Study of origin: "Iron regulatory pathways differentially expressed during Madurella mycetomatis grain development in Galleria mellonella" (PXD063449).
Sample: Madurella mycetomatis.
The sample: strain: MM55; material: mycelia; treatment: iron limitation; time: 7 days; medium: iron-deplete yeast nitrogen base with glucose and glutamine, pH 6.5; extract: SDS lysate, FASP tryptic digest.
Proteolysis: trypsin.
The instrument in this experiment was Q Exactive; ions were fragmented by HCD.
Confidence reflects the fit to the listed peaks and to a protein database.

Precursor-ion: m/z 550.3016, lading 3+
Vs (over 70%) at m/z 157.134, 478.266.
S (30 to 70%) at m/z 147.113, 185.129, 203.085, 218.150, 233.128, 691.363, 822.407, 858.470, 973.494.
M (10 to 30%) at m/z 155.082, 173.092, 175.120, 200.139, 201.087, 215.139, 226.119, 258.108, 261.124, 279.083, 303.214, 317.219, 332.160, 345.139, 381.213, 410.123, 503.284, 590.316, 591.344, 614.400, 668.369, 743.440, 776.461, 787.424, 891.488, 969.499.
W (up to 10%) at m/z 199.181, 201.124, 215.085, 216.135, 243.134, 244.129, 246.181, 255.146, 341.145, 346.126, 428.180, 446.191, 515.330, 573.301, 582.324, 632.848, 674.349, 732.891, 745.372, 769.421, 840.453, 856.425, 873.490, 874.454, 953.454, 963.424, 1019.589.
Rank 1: ALEATGSKDGKIPYAK
Certainty: confident
Monoisotopic mass: 1647.8832 Da; Precursor error: -0.1 ppm; Intensity explained: 37%; Bonds covered: 11 of 15; From protein: Peptidyl-prolyl cis-trans isomerase (MMYC01_203505, A0A175W703); Position in protein: 167-182; Species: Madurella mycetomatis
Fragment ions: 157.13 [a2], 478.27 [y4], 218.15 [y2], 147.11 [y1], 185.13 [b2], 332.16 [int. PYA], 381.21 [y3], 668.37 [y13^2+], 891.49 [y8], 776.46 [y7], 200.14 [y2-H2O], 632.85 [y12^2+], 1019.59 [y9], 732.89 [y14^2+], 201.12 [y2-NH3], 582.32 [y11^2+], 873.49 [y8-H2O]